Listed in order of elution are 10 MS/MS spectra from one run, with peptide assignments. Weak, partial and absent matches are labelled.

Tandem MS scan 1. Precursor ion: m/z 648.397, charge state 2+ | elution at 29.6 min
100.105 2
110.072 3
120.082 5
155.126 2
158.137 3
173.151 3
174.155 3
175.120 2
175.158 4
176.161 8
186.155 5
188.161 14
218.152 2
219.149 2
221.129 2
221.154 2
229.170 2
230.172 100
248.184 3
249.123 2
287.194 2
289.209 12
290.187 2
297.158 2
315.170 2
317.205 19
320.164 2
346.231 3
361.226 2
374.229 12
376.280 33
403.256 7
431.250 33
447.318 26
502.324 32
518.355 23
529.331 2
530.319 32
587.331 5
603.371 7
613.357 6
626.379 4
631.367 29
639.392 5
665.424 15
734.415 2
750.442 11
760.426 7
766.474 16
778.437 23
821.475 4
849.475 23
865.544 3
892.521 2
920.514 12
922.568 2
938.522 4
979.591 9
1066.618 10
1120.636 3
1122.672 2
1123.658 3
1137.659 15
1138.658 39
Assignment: (tmt)-SGGVTFAAK(tmt)
P(correct): 0.99
Ion assignments:
y1	376.28
y2	447.32
y3	518.36
y4	665.42
y5	766.47
y6	865.54
y7	922.57
y8	979.59
b1	317.21
b2	374.23
b3	431.25
b4	530.32
b5	631.37
b6	778.44
b7	849.48
b8	920.51
b5-H2O	613.36
b6-H2O	760.43
a1	289.21
a2	346.23
a3	403.26
a4	502.32
a5	603.37
a6	750.44
a7	821.48
a8	892.52
parent-H2O++	639.39
int. GGVT	315.17
int. TFA	320.16
imm F	120.08
tag ion	230.17

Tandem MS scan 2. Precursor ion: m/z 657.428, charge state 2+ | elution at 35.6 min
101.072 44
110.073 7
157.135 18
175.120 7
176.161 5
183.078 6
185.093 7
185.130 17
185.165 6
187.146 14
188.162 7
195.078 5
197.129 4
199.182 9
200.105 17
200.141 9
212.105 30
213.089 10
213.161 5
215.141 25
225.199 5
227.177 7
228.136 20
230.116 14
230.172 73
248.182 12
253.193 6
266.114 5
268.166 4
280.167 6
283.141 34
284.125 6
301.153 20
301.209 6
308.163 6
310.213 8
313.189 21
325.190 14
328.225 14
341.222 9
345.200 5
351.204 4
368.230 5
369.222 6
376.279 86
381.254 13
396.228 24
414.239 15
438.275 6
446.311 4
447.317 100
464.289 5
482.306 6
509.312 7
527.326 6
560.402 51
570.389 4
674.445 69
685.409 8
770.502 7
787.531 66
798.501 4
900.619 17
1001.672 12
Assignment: IAQTLLNLAK(tmt)
P(correct): 0.99
Ion assignments:
y1	376.28
y2	447.32
y3	560.40
y4	674.45
y5	787.53
y6	900.62
y7	1001.67
b2	185.13
b3	313.19
b4	414.24
b5	527.33
y5-NH3	770.50
b4-H2O	396.23
b5-H2O	509.31
a2	157.14
int. TL-CO	187.15
int. TL-H2O	197.13
int. LL-CO	199.18
int. AQ	200.11
int. LN-CO	200.14
int. QT-H2O	212.11
int. TL	215.14
int. LL	227.18
int. LN	228.14
int. QT	230.12
int. AQT-H2O	283.14
int. AQT	301.15
int. TLL-H2O	310.21
int. TLL	328.23
int. LLN	341.22
imm Q	101.07
tag ion	230.17

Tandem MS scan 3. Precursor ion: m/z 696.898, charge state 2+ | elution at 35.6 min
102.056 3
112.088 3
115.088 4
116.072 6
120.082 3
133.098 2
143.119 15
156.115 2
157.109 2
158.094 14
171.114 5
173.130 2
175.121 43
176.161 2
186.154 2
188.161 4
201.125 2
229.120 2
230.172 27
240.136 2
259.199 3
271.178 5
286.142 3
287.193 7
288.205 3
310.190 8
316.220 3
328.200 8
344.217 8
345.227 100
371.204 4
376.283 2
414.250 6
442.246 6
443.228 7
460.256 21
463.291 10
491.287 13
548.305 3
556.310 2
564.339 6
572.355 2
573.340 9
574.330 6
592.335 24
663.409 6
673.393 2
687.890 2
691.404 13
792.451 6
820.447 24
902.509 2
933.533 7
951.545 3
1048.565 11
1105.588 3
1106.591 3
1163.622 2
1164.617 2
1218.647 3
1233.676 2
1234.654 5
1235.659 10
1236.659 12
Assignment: (tmt)-GGFTVELN(deam)GIR
P(correct): 0.99
Ion assignments:
y1	175.12
y2	288.21
y3	345.23
y4	460.26
y5	573.34
y8	902.51
y10	1106.59
b1	287.19
b2	344.22
b3	491.29
b4	592.34
b5	691.40
b6	820.45
b7	933.53
b8	1048.57
b9	1105.59
y1-H2O	157.11
y1-NH3	158.09
y2-NH3	271.18
y3-NH3	328.20
y4-H2O	442.25
y4-NH3	443.23
y5-NH3	556.31
b5-H2O	673.39
a1	259.20
a2	316.22
a3	463.29
a4	564.34
a5	663.41
a6	792.45
parent-H2O++	687.89
int. GI-CO	143.12
int. GI	171.11
int. TV-CO	173.13
int. TV	201.13
int. VE	229.12
int. LN(deam)G	286.14
imm E	102.06
imm R-NH3	112.09
imm F	120.08
tag ion	230.17

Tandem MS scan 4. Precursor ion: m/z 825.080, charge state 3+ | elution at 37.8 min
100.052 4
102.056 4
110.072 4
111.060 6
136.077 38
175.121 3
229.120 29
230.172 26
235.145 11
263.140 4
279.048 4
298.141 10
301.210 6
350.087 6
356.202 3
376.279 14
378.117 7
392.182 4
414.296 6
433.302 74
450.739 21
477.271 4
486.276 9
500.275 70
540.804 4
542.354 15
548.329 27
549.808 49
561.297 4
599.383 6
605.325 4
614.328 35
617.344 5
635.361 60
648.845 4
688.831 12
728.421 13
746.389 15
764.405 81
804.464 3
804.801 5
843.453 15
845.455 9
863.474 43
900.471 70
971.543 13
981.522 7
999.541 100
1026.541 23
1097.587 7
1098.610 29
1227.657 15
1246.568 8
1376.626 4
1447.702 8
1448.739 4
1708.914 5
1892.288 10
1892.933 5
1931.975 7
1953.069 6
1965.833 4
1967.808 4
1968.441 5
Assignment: [+229.1629]-ALQGEN[+0.9840]GVVEC[+45.9877]AYVESDGK[+229.1629]
P(correct): 0.90
Ion assignments:
y1	376.28
y2	433.30
y3	548.33
y4	635.36
y5	764.41
y6	863.47
y7	1026.54
y8	1097.59
y9	1246.57
b1	301.21
b2	414.30
b3	542.35
b4	599.38
b5	728.42
b6	843.45
b7	900.47
b8	999.54
b9	1098.61
b10	1227.66
b12	1447.70
y4-H2O	617.34
y5-H2O	746.39
y6-H2O	845.46
b8-H2O	981.52
a8	971.54
int. VE	229.12
int. YV-CO	235.15
int. YV	263.14
int. EC[+45.9877]	279.05
int. EC[+45.9877]A	350.09
int. VEC[+45.9877]	378.12
imm E	102.06
imm Y	136.08
tag ion	230.17

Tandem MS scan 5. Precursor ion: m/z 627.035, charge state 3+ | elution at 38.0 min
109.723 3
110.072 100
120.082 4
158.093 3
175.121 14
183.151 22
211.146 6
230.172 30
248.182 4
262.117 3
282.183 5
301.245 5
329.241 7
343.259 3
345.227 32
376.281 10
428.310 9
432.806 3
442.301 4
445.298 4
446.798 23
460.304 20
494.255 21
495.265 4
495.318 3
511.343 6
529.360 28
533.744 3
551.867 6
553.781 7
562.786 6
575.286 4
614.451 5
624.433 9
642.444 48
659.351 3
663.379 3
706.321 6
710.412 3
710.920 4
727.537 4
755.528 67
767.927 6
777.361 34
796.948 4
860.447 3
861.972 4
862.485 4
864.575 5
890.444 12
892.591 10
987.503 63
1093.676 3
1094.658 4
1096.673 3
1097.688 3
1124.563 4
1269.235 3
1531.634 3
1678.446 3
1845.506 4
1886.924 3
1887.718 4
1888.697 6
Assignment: (tmt)-VVTLIHPIAMDDGLR
P(correct): 0.99
Ion assignments:
y1	175.12
y3	345.23
y5	575.29
y6	706.32
y7	777.36
y8	890.44
y9	987.50
y9++	494.26
y10	1124.56
y10++	562.79
b1	329.24
b2	428.31
b3	529.36
b4	642.44
b5	755.53
b6	892.59
b6++	446.80
b8++	551.87
b12++	767.93
y1-NH3	158.09
y10-H2O++	553.78
b3-H2O	511.34
b4-H2O	624.43
a1	301.25
a4	614.45
a5	727.54
int. PI-CO	183.15
int. PI	211.15
int. PIA	282.18
imm H	110.07
tag ion	230.17

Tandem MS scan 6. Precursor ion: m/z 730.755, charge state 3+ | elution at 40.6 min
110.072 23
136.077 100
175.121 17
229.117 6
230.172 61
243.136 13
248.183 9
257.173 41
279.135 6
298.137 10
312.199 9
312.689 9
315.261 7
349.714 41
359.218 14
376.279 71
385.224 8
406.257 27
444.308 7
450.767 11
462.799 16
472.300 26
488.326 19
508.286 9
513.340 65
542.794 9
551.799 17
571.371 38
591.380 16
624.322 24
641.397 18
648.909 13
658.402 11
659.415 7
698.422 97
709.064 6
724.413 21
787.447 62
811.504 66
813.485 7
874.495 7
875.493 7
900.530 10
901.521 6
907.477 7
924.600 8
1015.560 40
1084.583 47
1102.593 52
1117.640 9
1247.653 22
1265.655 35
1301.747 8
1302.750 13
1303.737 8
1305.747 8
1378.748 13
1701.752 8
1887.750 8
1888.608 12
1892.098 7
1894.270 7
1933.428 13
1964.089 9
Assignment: (tmt)-EIVSELDSYIIGQHK(tmt) picked at isotope +1
P(correct): 0.99
Ion assignments:
y1	376.28
y2	513.34
y2++	257.17
y3	641.40
y4	698.42
y4++	349.71
y5	811.50
y5++	406.26
y6++	462.80
b1	359.22
b2	472.30
b3	571.37
b4	658.40
b5	787.45
b6	900.53
b7	1015.56
b8	1102.59
b9	1265.66
b10	1378.75
y3-NH3++	312.69
b8-H2O	1084.58
b9-H2O	1247.65
a2	444.31
parent-H2O+++	724.41
int. EL	243.14
imm H	110.07
imm Y	136.08
tag ion	230.17

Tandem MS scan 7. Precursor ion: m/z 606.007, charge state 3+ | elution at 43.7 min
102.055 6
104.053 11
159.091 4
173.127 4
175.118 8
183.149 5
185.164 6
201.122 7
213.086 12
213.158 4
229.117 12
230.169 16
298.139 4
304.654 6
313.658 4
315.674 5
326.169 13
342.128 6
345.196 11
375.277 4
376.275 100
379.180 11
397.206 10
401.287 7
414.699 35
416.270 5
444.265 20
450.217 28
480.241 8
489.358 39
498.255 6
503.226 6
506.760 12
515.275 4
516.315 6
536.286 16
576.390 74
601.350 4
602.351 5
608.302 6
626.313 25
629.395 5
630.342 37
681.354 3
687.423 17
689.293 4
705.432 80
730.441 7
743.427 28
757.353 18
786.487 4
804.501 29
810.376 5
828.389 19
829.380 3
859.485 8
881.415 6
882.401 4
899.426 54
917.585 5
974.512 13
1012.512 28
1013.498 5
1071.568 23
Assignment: (tmt)-DVWLPDETLDLIR picked at isotope +2
P(correct): 0.99
Ion assignments:
y1	175.12
y3	401.29
y4	516.32
y5	629.40
y6	730.44
y7	859.49
y8	974.51
y9	1071.57
y9++	536.29
b1	345.20
b2	444.27
b3	630.34
b4	743.43
a2	416.27
a3	602.35
int. LPD	326.17
int. PDE	342.13
imm E	102.06
imm W	159.09
tag ion	230.17

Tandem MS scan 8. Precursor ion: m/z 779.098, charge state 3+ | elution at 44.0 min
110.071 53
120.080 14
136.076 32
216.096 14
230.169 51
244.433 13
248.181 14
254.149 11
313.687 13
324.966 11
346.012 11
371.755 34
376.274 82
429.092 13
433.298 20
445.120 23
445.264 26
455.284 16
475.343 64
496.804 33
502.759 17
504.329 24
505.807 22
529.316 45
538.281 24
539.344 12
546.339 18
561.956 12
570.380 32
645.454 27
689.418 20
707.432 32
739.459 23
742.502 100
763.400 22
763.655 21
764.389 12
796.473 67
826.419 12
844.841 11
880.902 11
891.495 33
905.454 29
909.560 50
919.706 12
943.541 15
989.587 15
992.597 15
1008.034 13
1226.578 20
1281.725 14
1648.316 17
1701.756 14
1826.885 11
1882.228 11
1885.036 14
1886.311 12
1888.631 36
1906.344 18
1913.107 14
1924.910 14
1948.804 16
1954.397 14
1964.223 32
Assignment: (tmt)-EDFAAAAVAVLTQEGQAGK(tmt) picked at isotope +1
P(correct): 0.25
Not ruled out: (tmt)-EDFAAAAVAVLTQ(deam)EGQAGK(tmt) (0.15); other (0.60)
A deamidated peptide is hard to tell from a heavier isotope of the unmodified one.
Ion assignments, assuming the first:
y1	376.27
y2	433.30
y3	504.33
y5	689.42
b7	905.45
imm F	120.08
tag ion	230.17

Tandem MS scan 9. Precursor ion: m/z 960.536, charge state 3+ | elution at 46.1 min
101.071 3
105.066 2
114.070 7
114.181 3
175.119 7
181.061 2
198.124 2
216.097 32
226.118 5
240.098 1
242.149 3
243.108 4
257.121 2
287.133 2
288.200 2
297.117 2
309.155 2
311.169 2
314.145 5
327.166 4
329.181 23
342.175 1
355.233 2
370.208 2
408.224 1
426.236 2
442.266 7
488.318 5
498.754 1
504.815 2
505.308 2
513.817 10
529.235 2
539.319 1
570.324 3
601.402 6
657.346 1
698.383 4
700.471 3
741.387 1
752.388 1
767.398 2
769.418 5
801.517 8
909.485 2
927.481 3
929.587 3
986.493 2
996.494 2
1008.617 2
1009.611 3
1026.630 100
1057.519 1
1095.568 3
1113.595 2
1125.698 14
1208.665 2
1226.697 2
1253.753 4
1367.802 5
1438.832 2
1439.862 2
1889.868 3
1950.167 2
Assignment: SQILQQAGTSVLSQANQVPQTVLSLLR
P(correct): 0.90
Ion assignments:
y1	175.12
y2	288.20
y4	488.32
y5	601.40
y6	700.47
y7	801.52
y9	1026.63
y9++	513.82
y10	1125.70
y11	1253.75
y12	1367.80
y13	1438.83
b2	216.10
b3	329.18
b4	442.27
b5	570.32
b6	698.38
b7	769.42
b9	927.48
b11	1113.60
y9-H2O	1008.62
y9-NH3	1009.61
y9-H2O++	504.82
y9-NH3++	505.31
b3-H2O	311.17
b7-NH3	752.39
b9-H2O	909.49
b11-H2O	1095.57
b12-H2O	1208.67
int. PQ-CO	198.12
int. PQ	226.12
int. QI	242.15
int. NQ	243.11
int. QQ	257.12
int. SQA	287.13
int. PQT-H2O	309.16
int. QAN	314.15
int. PQT	327.17
int. NQV	342.18
int. QIL	355.23
int. LQQ	370.21
int. VPQT	426.24
int. PQTVL	539.32
imm Q	101.07

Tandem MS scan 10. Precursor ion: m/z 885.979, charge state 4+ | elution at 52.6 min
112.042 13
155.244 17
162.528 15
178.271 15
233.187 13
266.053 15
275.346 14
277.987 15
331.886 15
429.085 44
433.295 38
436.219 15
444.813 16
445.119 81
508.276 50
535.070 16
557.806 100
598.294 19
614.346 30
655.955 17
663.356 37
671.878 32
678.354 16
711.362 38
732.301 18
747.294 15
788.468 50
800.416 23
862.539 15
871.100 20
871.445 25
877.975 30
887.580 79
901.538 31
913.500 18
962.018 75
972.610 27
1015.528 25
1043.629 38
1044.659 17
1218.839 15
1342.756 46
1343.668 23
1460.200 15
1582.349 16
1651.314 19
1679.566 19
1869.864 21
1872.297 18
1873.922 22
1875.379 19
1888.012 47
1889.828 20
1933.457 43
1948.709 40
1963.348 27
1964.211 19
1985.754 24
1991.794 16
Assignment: (tmt)-GVQAMLDAVIDYLPAPTDVPAIN(deam)GLLDDGK(tmt)
P(correct): 0.50
Not ruled out: other (0.50)
Ion assignments:
y2	433.30
y4	663.36
y11	1342.76
y11++	671.88
y15++	877.98
y16++	913.50
y17++	962.02
b8	1015.53
y10-H2O++	614.35

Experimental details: Digestion: trypsin. The experiment used HCD for fragmentation.